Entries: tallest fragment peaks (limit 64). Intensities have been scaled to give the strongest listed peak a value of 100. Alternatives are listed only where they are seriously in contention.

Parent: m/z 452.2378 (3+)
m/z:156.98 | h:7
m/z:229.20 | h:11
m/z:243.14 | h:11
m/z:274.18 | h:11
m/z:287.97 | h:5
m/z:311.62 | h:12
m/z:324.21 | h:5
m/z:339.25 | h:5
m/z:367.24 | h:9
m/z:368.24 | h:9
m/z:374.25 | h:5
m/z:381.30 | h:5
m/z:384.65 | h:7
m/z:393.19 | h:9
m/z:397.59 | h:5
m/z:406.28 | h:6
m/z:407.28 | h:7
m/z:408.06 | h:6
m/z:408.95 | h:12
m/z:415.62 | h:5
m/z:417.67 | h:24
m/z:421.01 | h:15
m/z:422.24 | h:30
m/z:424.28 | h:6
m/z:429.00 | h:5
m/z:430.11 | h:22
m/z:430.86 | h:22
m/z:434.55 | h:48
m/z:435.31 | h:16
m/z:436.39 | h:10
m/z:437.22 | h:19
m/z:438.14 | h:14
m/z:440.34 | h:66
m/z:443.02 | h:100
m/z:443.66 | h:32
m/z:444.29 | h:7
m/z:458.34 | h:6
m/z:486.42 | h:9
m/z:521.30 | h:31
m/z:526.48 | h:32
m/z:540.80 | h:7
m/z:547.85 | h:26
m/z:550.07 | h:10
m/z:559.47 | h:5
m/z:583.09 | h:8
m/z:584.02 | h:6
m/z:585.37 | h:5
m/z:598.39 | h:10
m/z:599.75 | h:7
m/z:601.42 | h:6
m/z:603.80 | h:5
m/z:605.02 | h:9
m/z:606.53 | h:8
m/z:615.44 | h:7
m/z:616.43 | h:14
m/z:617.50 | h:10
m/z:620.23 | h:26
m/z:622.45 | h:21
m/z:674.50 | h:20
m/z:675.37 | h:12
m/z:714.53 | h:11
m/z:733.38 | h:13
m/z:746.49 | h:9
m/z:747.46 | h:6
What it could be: {"NQTFELTVFQK": "probable, 95%"}
Modifications: none
Formula: C62H95N15O19
Precursor mass error: -1.0 ppm
Intensity explained: 23%
Organism: Bacillus subtilis
Observed mass: 1353.692 Da
Ion assignments: 521.30: y(4) | 422.24: y(3) | 620.23: b(5) | 417.67: b(7)++ | 622.45: y(5) | 733.38: b(6) | 311.62: y(5)++ | 243.14: b(2) | 368.24: y(6)++ | 605.02: b(10)++ | 367.24: b(6)++ | 540.80: b(9)++ | 458.34: b(8)-H2O++

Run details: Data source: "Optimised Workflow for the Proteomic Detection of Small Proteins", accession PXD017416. The sample material stems from Bacillus subtilis subsp. subtilis str. 168. Experimental condition: strain: 168 trp+; material: cells; extract: Lys-C digest; method: LTQ Orbitrap Elite, CID. Fragmentation was done with CID. Low-resolution MS/MS; allow 0.5 m/z on fragment masses.